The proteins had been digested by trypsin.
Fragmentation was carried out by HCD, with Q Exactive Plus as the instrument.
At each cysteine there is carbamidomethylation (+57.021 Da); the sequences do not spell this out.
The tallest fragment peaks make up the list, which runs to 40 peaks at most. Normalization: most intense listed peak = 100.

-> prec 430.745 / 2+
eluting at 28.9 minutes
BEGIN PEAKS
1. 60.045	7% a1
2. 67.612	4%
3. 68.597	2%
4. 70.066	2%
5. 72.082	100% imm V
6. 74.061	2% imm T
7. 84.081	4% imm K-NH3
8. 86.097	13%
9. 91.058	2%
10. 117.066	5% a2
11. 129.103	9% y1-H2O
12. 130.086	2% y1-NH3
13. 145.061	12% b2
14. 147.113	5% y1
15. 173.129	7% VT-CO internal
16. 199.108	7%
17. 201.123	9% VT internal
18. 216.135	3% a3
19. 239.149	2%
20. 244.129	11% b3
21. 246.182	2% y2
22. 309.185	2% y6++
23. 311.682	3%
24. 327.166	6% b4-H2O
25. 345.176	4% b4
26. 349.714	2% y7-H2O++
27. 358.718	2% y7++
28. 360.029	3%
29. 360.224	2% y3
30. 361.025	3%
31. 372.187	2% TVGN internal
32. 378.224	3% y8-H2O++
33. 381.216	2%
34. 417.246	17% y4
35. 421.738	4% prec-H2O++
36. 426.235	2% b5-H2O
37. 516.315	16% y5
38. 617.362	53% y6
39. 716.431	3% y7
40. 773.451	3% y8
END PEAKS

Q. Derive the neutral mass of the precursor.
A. M = (m/z − 1.00728) × 2 = 859.475 Da.

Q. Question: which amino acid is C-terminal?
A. Lysine (K)

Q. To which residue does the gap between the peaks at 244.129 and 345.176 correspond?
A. gap=101.047; residue=threonine (T); residue mass=101.048

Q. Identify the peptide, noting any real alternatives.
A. SGVTVGNVK
Confidence in the match: 0.99

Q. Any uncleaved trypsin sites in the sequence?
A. It has none.

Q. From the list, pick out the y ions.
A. y1, y2, y3, y4, y5, y6, y7 and y8.

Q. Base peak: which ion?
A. The peak at m/z 72.082 is assigned to imm V, which represents the immonium ion of valine.